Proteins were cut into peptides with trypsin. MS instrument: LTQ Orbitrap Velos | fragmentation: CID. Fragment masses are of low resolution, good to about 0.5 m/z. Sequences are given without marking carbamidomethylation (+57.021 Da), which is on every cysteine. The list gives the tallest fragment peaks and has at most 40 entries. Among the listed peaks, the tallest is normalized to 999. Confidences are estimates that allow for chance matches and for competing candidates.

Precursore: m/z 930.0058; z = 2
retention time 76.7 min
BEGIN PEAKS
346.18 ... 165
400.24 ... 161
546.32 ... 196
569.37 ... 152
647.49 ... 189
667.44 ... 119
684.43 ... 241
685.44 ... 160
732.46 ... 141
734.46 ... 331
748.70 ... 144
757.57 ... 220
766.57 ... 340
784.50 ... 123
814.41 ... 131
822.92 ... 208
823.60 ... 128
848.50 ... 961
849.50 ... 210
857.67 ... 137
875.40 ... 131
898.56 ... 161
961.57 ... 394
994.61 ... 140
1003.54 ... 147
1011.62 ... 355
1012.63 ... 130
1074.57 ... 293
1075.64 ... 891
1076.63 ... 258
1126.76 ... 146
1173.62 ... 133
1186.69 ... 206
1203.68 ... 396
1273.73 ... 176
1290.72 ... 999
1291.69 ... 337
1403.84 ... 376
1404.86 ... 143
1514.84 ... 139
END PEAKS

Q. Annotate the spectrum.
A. y3+ (346.18) | y5+ (546.32) | b5+ (569.37) | y6+ (647.49) | y7+ (734.46) | y14-H2O++ (757.57) | y14++ or b7-H2O+ (766.57) | b7+ (784.50) | y15++ (822.92) | y8+ (848.50) | y8+ 13C (849.50) | b8+ (898.56) | y9+ (961.57) | b9-NH3+ (994.61) | b9+ (1011.62) | b9+ 13C (1012.63) | y10+ (1075.64) | y10+ 13C (1076.63) | y11-NH3+ (1186.69) | y11+ (1203.68) | y12-NH3+ (1273.73) | y12+ (1290.72) | y12+ 13C (1291.69) | y13+ (1403.84) | y13+ 13C (1404.86) | y14-NH3+ (1514.84)

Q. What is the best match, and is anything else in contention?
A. TLLQLSQNINSTSLAQK (good, 90%)

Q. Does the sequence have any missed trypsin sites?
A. Missed cleavages: none.

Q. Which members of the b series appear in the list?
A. b5, b7, b8 and b9.